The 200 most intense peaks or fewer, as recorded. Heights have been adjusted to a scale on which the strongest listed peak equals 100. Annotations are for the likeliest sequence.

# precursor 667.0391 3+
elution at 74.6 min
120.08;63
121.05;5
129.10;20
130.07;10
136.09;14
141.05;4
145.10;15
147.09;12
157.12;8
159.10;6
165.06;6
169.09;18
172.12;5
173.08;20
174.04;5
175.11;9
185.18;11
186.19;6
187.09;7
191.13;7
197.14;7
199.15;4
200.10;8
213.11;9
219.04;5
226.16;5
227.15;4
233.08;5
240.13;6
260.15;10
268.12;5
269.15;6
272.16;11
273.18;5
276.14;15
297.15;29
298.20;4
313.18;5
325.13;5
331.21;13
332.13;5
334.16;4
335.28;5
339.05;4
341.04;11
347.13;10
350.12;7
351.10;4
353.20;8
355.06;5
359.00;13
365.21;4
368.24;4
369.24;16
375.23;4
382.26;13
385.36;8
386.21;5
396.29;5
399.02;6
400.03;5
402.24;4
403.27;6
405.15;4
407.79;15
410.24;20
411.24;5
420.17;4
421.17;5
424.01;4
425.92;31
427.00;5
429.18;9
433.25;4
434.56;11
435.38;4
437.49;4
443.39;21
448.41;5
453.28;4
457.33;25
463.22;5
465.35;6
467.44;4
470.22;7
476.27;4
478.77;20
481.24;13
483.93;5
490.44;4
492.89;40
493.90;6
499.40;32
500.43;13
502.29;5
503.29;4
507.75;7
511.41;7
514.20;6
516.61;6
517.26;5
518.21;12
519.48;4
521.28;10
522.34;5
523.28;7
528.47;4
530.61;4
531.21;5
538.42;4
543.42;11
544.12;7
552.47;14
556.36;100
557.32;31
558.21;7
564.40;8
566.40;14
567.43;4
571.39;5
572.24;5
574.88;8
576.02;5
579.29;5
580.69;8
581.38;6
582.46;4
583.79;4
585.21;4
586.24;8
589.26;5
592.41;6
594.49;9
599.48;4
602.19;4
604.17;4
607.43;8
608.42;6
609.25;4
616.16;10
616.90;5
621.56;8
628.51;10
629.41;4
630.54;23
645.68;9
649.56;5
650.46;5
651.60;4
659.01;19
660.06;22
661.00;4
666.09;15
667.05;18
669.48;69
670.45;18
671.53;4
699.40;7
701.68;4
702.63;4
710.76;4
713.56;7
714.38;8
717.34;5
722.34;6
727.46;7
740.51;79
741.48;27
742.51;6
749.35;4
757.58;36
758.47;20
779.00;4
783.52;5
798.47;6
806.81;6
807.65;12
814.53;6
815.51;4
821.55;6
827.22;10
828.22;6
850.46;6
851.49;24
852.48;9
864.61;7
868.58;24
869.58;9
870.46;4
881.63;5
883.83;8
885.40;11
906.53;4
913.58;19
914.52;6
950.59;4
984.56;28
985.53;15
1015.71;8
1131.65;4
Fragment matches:
147.09 y_1
260.15 y_2
331.21 y_3
499.40 y_5
556.36 y_6
669.48 y_7
740.51 y_8
868.58 y_9
1015.71 y_10
197.14 b_2
268.12 b_3
396.29 b_4
564.40 b_6
727.46 b_7
798.47 b_8
913.58 b_9
457.33 b_9 2+
984.56 b_10
492.89 b_10 2+
1131.65 b_11
566.40 b_11 2+
630.54 b_12 2+
129.10 y_1-H2O
169.09 a_2
120.08 imm F
136.09 imm Y
500.43 y_5 isotope
557.32 y_6 isotope
670.45 y_7 isotope
741.48 y_8 isotope
869.58 y_9 isotope
914.52 b_9 isotope
985.53 b_10 isotope
Possible sequences: {"VPAKPAYADAFQAIGPAAIK": "99%"}
Mods: none | Theoretical neutral mass: 1998.0938 Da | Mass error: +0.8 ppm | Intensity explained: 38% | Measured neutral mass: 1998.095 Da | Residues whose order the peaks leave open: V1-P2, P5-A6, P16-A17

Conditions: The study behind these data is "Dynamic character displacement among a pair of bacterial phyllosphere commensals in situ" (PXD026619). The study covers Rhizobium sp. Leaf68 and Sphingomonas sp. Leaf257. Enzyme used for proteolysis: trypsin. MS/MS on Orbitrap Fusion, fragmentation by HCD. The fragment scans are low resolution (about ±0.5 m/z).